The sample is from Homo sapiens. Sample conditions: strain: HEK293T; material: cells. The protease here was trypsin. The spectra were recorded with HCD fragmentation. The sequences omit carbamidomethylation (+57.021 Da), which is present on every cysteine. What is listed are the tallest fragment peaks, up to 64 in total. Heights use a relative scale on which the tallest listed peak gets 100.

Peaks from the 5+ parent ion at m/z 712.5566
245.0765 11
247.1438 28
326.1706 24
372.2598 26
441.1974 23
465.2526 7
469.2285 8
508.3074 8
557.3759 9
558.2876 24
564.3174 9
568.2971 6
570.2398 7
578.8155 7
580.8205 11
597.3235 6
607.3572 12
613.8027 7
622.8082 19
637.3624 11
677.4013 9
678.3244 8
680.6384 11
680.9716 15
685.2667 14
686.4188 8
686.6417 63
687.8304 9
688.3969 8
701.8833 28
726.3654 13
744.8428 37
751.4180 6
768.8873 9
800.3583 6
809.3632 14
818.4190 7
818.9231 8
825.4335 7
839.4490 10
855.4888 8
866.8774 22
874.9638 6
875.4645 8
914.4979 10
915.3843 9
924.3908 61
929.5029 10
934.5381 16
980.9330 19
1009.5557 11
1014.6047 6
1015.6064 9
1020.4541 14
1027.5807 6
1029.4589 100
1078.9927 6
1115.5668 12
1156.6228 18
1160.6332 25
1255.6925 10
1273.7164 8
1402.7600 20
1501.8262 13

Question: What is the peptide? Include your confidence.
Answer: VFFGLLKEPEIEVPLDDEDEEGENEEGKPKK
Probability correct: 0.99

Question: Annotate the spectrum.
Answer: 245.08 [int(DE)]; 247.14 [b2]; 326.17 [int(EVP)]; 372.26 [y3]; 441.20 [int(PLDD)]; 465.25 [y8++]; 469.23 [int(EPEI)]; 557.38 [y5]; 558.29 [y10++]; 564.32 [b5]; 568.30 [int(PEIEV)]; 570.24 [int(PLDDE)]; 580.82 [b10++]; 613.80 [y11-H2O++]; 622.81 [y11++]; 637.36 [b11++]; 677.40 [b6]; 678.32 [y12-H2O++]; 685.27 [int(PLDDED)]; 686.42 [y6]; 686.64 [y18+++]; 701.88 [b12++]; 744.84 [y13++]; 751.42 [b13++]; 800.36 [y14-H2O++]; 809.36 [y14++]; 866.88 [y15++]; 915.38 [y16-H2O++]; 924.39 [y16++]; 929.50 [y8]; 934.54 [b8]; 980.93 [y17++]; 1020.45 [y18-H2O++]; 1029.46 [y18++]; 1078.99 [y19++]; 1115.57 [y10]; 1160.63 [b10]; 1273.72 [b11]; 1402.76 [b12]; 1501.83 [b13]

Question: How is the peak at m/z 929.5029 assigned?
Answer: Assignment for m/z 929.5029: y8, i.e. the last 8 residues (NEEGKPKK), charge 1+.

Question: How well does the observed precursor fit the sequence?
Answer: The error is +4.6 ppm, given a calculated m/z of 712.5533.

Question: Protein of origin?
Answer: Transcription initiation factor TFIID subunit 5 (TAF5, Q15542), residues 372 to 402.